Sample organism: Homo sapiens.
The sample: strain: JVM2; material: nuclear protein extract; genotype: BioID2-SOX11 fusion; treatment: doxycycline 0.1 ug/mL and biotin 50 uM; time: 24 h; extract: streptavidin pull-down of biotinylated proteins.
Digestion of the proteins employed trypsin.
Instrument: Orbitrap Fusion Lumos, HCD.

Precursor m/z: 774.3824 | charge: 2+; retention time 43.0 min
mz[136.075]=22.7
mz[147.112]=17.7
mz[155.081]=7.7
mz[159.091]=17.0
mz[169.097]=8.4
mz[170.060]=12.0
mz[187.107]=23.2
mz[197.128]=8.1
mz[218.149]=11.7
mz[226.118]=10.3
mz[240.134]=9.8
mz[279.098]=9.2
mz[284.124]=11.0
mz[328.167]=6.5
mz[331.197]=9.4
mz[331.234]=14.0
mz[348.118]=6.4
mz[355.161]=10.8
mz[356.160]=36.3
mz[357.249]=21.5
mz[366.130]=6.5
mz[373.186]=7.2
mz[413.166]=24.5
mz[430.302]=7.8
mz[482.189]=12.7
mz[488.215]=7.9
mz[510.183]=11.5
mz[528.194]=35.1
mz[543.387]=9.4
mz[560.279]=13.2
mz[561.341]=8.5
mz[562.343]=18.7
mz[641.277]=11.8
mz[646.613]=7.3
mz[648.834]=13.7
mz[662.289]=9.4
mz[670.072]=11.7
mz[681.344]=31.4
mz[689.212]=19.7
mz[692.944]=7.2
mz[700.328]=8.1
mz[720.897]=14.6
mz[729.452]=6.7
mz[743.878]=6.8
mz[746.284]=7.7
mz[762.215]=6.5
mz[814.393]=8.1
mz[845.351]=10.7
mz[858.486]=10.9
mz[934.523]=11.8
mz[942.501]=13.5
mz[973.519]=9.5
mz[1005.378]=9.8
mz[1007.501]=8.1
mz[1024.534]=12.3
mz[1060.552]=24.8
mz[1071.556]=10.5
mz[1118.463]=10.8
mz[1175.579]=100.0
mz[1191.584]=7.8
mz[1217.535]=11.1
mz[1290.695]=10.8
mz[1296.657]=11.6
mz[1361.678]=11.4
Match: WK(cm)DSDEADLVLAK, 75%
Fragment matches: 147.112 -> y1; 159.091 -> W immonium; 218.149 -> y2; 331.234 -> y3; 356.160 -> b2-NH3; 373.186 -> b2; 430.302 -> y4; 488.215 -> b3; 543.387 -> y5; 681.344 -> y12²⁺; 729.452 -> y7; 858.486 -> y8; 973.519 -> y9; 1005.378 -> b8; 1060.552 -> y10; 1118.463 -> b9; 1175.579 -> y11; 1217.535 -> b10; 1361.678 -> y12